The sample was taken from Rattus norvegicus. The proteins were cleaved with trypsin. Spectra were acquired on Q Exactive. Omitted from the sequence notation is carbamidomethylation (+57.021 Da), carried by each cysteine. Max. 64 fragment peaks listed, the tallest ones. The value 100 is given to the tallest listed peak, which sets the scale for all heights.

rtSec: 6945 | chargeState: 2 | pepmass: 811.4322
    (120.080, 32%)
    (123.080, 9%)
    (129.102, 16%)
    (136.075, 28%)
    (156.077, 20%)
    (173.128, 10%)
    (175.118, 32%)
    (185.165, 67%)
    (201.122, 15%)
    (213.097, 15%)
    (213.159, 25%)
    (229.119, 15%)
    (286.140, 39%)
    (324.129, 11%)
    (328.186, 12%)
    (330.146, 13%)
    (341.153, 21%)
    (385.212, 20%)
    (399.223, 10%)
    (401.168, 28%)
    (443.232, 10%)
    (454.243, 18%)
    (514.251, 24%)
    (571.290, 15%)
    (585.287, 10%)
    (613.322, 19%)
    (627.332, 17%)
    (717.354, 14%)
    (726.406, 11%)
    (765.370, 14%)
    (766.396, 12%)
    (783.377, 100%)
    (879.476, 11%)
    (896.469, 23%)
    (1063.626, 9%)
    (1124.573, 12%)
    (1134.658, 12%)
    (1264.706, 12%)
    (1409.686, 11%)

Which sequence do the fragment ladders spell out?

Precursor m/z 811.4322, charge 2+, neutral mass 1620.850 Da.

y ions, from the C-terminus, starting at water plus a proton (19.018):
y1 156.077: +137.059 = H
y2 213.097: +57.020 = G
y3 341.153: +128.056 = Q
y4 454.243: +113.090 = L/I
y5 585.287: +131.044 = M
y7 783.377: +198.090 = a mass that would fit P + T
y8 896.469: +113.092 = L/I
y10 1124.573: +228.104 = a mass that would fit D + L/I, or E + V, or M + P, or N + N
y 1409.686: +285.113 = residues left unassigned
Whole peptide (MH+) minus the last y ion: 212.17 = a mass that would fit L/I + V

The b series goes from the N-terminus, and its starting value is a proton (1.007):
b2 213.159: +212.152 = a mass that would fit L/I + V
b3 328.186: +115.027 = D
b4 385.212: +57.026 = G
b6 613.322: +228.110 = a mass that would fit D + L/I, or E + V, or M + P
b7 726.406: +113.084 = L/I

Across the two ladders, b 385.212 to the complement of y 1124.573: 113.08 = L/I
Across the two ladders, b 613.322 to the complement of y 1124.573: 115.03 = D

Partial sequence: [212.152 Da]DGLDLL[198.090 Da]MLQGH. Read L as L or I.

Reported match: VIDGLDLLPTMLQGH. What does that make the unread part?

212.152 Da is VI, whose residues add up to 212.152.
198.090 Da is PT, whose residues add up to 198.100.
Its calculated mass is 1620.855 Da, and the precursor gives 1620.850.

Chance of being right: 0.99
Fragment matches: 156.077 [y(1)], 185.165 [a(2)], 201.122 [int ID-CO], 213.097 [y(2)], 213.159 [b(2)], 229.119 [int ID], 286.140 [int IDG], 324.129 [y(3)-NH3], 328.186 [b(3)], 330.146 [int PTM], 341.153 [y(3)], 385.212 [b(4)], 399.223 [int IDGL], 401.168 [int DGLD], 443.232 [int LPTM], 454.243 [y(4)], 571.290 [int PTMLQ], 585.287 [y(5)], 613.322 [b(6)], 726.406 [b(7)], 765.370 [y(7)-H2O], 783.377 [y(7)], 896.469 [y(8)], 1124.573 [y(10)], 1409.686 [y(13)]